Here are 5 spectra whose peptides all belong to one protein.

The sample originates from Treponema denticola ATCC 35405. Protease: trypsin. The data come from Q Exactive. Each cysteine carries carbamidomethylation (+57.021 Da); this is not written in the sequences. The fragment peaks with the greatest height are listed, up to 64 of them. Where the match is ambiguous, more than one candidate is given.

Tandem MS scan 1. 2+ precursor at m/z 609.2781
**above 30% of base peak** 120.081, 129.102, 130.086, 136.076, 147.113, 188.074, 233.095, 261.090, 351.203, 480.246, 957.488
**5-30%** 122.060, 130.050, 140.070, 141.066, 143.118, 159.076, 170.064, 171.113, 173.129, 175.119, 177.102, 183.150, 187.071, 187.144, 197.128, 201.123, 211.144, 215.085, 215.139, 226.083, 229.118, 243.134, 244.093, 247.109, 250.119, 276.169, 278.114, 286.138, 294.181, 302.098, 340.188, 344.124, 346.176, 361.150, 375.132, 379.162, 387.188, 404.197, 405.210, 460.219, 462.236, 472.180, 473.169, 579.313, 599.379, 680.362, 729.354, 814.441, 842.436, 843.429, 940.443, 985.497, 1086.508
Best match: MENYTVEGFK, high, 99%
Annotated peaks: 120.081 imm. F; 129.102 y1-H2O; 130.086 y1-NH3; 136.076 imm. Y; 147.113 y1; 159.076 internal EG-CO; 173.129 internal TV-CO; 187.071 internal EG; 201.123 internal TV; 226.083 internal EN-H2O; 229.118 internal VE; 233.095 a2; 244.093 internal EN; 250.119 internal NY-CO; 261.090 b2; 276.169 y2-H2O; 278.114 internal NY; 286.138 internal VEG; 294.181 y2; 351.203 y3; 361.150 internal NYT-H2O; 375.132 b3; 379.162 internal NYT; 387.188 internal TVEG; 462.236 y4-H2O; 480.246 y4; 579.313 y5; 680.362 y6; 843.429 y7; 940.443 y8-NH3; 1086.508 y9

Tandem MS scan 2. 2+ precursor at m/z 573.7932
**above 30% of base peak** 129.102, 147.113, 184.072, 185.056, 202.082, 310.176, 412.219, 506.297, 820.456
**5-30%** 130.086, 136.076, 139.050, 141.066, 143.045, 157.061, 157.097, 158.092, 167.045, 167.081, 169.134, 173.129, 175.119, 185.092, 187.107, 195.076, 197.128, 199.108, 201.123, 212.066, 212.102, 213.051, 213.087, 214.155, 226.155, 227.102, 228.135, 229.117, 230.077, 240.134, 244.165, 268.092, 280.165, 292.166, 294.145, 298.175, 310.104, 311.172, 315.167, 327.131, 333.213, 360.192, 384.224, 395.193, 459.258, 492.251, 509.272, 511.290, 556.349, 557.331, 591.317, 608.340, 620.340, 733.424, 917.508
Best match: NDPSLNPVYK, high, 99%
Annotated peaks: 129.102 y1-H2O; 130.086 y1-NH3; 136.076 imm. Y; 147.113 y1; 157.097 internal PS-CO; 167.081 internal PS-H2O; 169.134 internal PV-CO; 173.129 internal SL-CO; 185.092 internal PS; 197.128 internal PV; 201.123 internal SL; 202.082 a2; 212.066 b2-H2O; 212.102 internal NP; 213.051 b2-NH3; 213.087 internal DP; 228.135 internal LN; 230.077 b2; 280.165 internal PSL-H2O; 292.166 y2-H2O; 298.175 internal PSL; 310.104 b3-NH3; 310.176 y2; 311.172 internal NPV; 315.167 internal SLN; 327.131 b3; 360.192 internal PVY; 412.219 internal PSLN; 459.258 y8 2+; 506.297 y4; 509.272 internal PSLNP; 608.340 internal PSLNPV; 620.340 y5; 733.424 y6; 820.456 y7; 917.508 y8

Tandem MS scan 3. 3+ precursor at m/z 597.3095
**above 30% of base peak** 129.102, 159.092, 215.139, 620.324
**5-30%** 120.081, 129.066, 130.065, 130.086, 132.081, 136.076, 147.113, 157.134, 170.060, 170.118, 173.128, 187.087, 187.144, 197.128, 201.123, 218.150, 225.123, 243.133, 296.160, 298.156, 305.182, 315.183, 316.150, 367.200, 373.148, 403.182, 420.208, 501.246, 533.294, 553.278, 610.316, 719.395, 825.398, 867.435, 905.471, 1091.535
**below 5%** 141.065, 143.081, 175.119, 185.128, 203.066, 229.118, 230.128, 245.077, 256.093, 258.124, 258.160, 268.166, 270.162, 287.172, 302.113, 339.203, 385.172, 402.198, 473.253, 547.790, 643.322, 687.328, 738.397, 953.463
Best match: ELAAWKGEWVSLDSAK, high, 99%
Annotated peaks: 129.102 y1-H2O; 130.086 y1-NH3; 143.081 internal AA; 147.113 y1; 157.134 internal LA-CO; 159.092 imm. W; 185.128 internal LA; 201.123 y2-NH3; 203.066 internal DS; 215.139 a2; 218.150 y2; 225.123 b2-H2O; 229.118 internal LD; 230.128 internal AW-CO; 243.133 b2; 258.124 internal AW; 287.172 y3-H2O; 296.160 b3-H2O; 305.182 y3; 315.183 internal WK; 316.150 internal SLD; 367.200 b4-H2O; 373.148 internal GEW; 402.198 y4-H2O; 403.182 y4-NH3; 420.208 y4; 501.246 internal WKGE; 533.294 y5; 553.278 b5-H2O; 610.316 y11 2+; 620.324 y6; 719.395 y7; 738.397 b7-H2O; 867.435 b8-H2O; 905.471 y8; 1091.535 y10

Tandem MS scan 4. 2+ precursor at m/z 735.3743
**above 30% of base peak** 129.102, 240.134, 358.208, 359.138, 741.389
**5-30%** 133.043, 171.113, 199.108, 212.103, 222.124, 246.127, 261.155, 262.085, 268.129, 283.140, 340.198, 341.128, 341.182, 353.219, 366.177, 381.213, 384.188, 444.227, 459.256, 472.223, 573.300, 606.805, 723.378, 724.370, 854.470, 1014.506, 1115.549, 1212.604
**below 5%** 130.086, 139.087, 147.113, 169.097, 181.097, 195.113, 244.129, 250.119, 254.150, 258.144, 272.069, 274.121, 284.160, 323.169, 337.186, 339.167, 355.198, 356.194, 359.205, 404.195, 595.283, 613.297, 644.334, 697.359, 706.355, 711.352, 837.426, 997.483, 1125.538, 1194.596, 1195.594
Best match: EKPTCIPANTPNK, high, 99%
Annotated peaks: 129.102 y1-H2O; 130.086 y1-NH3; 133.043 imm. C(cam); 147.113 y1; 169.097 internal PA; 171.113 internal PT-CO; 181.097 internal PT-H2O; 199.108 internal PT; 212.103 internal PN; 240.134 b2-H2O; 244.129 y2-NH3; 246.127 internal CI-CO; 258.144 b2; 261.155 y2; 262.085 internal TC; 274.121 internal CI; 283.140 internal PAN; 337.186 b3-H2O; 340.198 y3-H2O; 341.128 internal PTC-H2O; 341.182 y3-NH3; 355.198 b3; 358.208 y3; 359.138 internal PTC; 384.188 internal PANT; 459.256 y4; 472.223 internal PTCI; 573.300 y5; 595.283 internal PANTPN; 606.805 y11 2+; 644.334 y6; 711.352 b6-H2O; 723.378 y7-H2O; 741.389 y7; 854.470 y8; 997.483 y9-NH3; 1014.506 y9; 1115.549 y10; 1194.596 y11-H2O; 1195.594 y11-H2O 13C; 1212.604 y11

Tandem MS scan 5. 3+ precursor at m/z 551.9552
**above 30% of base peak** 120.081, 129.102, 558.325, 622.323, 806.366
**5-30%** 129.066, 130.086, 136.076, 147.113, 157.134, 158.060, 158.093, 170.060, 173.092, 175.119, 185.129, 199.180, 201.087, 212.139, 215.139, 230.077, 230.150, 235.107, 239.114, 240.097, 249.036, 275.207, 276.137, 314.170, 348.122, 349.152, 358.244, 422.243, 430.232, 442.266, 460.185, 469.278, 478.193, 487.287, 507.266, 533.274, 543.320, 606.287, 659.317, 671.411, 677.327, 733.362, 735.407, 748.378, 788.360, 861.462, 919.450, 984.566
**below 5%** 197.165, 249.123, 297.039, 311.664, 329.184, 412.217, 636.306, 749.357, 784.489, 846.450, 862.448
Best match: GGDFTKAEIIAEM(+15.99)KK, high, 99%
Annotated peaks: 120.081 imm. F; 129.102 y1-H2O; 130.086 y1-NH3; 147.113 y1; 230.077 b3; 275.207 y2; 311.664 y5 2+; 314.170 internal AEI; 329.184 internal KAE; 348.122 internal AEM(+15.99); 358.244 y3-CH4SO; 422.243 y3; 430.232 internal TKAE; 442.266 internal KAEI; 460.185 b5-H2O; 478.193 b5; 487.287 y4-CH4SO; 533.274 y4-H2O; 558.325 y5-CH4SO; 606.287 b6; 622.323 y5; 659.317 b7-H2O; 671.411 y6-CH4SO; 677.327 b7; 735.407 y6; 784.489 y7-CH4SO; 788.360 b8-H2O; 806.366 b8; 919.450 b9; 984.566 y9-CH4SO

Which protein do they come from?
Hemin-binding protein B (hbpB, Q73L11).

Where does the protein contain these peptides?
ELAAWKGEWVSLDSAK (41-56), NDPSLNPVYK (57-66), MENYTVEGFK (72-81), GGDFTKAEIIAEMKK (265-279), EKPTCIPANTPNK (371-383).

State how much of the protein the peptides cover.
They cover 16% of the protein, 64 of its 403 residues.